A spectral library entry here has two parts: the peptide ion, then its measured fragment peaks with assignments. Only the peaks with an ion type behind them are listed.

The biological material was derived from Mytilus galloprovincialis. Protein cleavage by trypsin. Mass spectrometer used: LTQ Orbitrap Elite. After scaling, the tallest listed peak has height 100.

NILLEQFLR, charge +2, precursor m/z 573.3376
- (101.07 3.9) <Imm-Q>
- (112.09 1.3) <Imm-R-17>
- (120.08 4.4) <Imm-F>
- (158.09 4.5) <y1-17>
- (175.12 17.2) <y1>
- (199.18 8.6) <int IL-28>
- (200.14 100.0) <a2>
- (211.11 1.4) <b2-17>
- (215.14 2.9) <int LE-28>
- (227.18 6.5) <int IL>
- (228.13 19.4) <b2>
- (233.16 3.5) <int FL-28>
- (240.10 5.7) <int EQ-18>
- (243.13 3.2) <int LE>
- (248.14 2.2) <int QF-28>
- (258.11 8.0) <int EQ>
- (261.16 2.8) <int FL>
- (271.18 8.6) <y2-17>
- (276.13 3.0) <int QF>
- (288.20 3.8) <y2>
- (324.19 1.0) <b3-17>
- (341.22 5.1) <b3>
- (356.22 4.3) <int LLE>
- (371.19 10.0) <int LEQ>
- (387.17 3.0) <int EQF-18>
- (389.22 1.8) <int QFL>
- (405.18 2.9) <int EQF>
- (418.24 5.6) <y3-17>
- (435.27 4.6) <y3>
- (484.28 2.4) <int LLEQ>
- (518.26 2.3) <int LEQF>
- (545.32 1.9) <y4-18>
- (546.30 3.7) <y4-17>
- (563.33 18.8) <y4>
- (674.36 2.7) <y5-18>
- (675.35 2.8) <y5-17>
- (692.37 32.2) <y5>
- (788.43 1.7) <y6-17>
- (805.46 62.2) <y6>
- (900.52 1.3) <y7-18>
- (901.51 1.7) <y7-17>
- (918.54 93.2) <y7>
- (971.56 2.0) <b8>
ID confidence: 99%